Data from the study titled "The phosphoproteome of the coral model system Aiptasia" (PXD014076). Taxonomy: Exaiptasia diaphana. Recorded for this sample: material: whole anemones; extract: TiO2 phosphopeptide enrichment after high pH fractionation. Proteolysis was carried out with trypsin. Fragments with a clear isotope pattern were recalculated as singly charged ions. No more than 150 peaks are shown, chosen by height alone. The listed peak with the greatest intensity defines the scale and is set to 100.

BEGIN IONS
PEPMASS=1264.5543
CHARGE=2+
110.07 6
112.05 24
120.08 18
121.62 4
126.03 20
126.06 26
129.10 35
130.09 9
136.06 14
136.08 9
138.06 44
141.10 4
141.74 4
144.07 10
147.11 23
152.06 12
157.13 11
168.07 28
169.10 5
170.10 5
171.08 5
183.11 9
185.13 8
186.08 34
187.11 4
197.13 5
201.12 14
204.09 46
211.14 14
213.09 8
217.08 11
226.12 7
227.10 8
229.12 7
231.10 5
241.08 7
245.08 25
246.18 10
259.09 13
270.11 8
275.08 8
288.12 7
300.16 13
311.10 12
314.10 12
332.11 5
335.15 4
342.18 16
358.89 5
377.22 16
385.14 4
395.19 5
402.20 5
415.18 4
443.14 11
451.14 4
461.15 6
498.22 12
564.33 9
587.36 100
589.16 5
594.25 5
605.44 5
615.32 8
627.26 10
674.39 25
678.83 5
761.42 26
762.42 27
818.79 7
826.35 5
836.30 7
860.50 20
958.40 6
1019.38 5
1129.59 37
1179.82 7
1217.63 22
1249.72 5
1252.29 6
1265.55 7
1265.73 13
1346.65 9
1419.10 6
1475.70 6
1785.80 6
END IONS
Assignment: AIDESEISEEES[Phospho]GPDVSSPLMVK
Probability correct: 50%
Other candidates: AIDESEIS[Phospho]EEESGPDVSSPLMVK [20%]; AIDES[Phospho]EISEEESGPDVSSPLMVK [20%]
The peaks do not settle the modification site.
Peak assignments (top candidate): y1-H2O+ = 129.10; y1-NH3+ = 130.09; y1+ = 147.11; a2+ = 157.13; b2+ = 185.13; y2+ = 246.18; int(GPD) = 270.11; b3+ = 300.16; int(DES-H2O) = 314.10; int(DES) = 332.11; int(PLM) = 342.18; y3+ = 377.22; int(DESE) = 461.15; b5-H2O+ = 498.22; y5+ = 587.36; b6-H2O+ = 627.26; y6+ = 674.39; y7+ = 761.42; y8+ = 860.50; y11+ = 1129.59